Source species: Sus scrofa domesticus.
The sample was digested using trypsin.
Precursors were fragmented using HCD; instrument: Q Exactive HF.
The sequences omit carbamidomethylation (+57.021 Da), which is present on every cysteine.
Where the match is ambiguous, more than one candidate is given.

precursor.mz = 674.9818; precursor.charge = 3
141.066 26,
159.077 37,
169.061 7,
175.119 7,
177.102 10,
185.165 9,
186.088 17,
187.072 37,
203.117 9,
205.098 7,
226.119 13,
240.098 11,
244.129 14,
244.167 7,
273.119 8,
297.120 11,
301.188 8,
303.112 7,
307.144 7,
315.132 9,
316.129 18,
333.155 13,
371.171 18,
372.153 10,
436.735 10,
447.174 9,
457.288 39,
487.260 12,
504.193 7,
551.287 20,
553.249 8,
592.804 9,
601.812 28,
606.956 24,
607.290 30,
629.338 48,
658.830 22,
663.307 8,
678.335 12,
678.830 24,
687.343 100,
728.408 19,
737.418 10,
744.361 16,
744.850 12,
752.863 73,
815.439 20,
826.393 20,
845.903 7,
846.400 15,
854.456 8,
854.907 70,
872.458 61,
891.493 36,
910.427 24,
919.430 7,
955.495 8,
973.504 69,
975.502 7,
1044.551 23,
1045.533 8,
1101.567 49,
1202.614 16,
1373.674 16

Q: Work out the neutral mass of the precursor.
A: In daltons, 2021.924, from (m/z − 1.00728) × 3.

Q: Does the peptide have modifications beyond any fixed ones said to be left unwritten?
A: Modifications to report: none.

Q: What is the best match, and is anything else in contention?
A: GEQGFMGNTGATGSVGDRGPK (0.99)

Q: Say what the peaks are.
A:
244.167 y2 +PK
301.188 y3 +G
457.288 y4 +R
629.338 y6 +GD
728.408 y7 +V
815.439 y8 +S
872.458 y9 +G
436.735 y9++
973.504 y10 +T
487.260 y10++
1044.551 y11 +A
1101.567 y12 +G
551.287 y12++
1202.614 y13 +T
601.812 y13++
658.830 y14++ +N
1373.674 y15 +G
687.343 y15++
752.863 y16++ +M
826.393 y17++ +F
854.907 y18++ +G
187.072 b2 +GE
315.132 b3 +Q
372.153 b4 +G
854.456 y9-H2O
955.495 y10-H2O
592.804 y13-H2O++
678.335 y15-H2O++
678.830 y15-NH3++
744.361 y16-NH3++
845.903 y18-H2O++
846.400 y18-NH3++
910.427 y19-NH3++
169.061 b2-H2O
297.120 b3-H2O
159.077 a2
177.102 internal-GF-CO
186.088 internal-QG
205.098 internal-GF
226.119 internal-GSV-H2O
244.129 internal-GSV
273.119 internal-GNT
303.112 internal-MGN
333.155 internal-QGF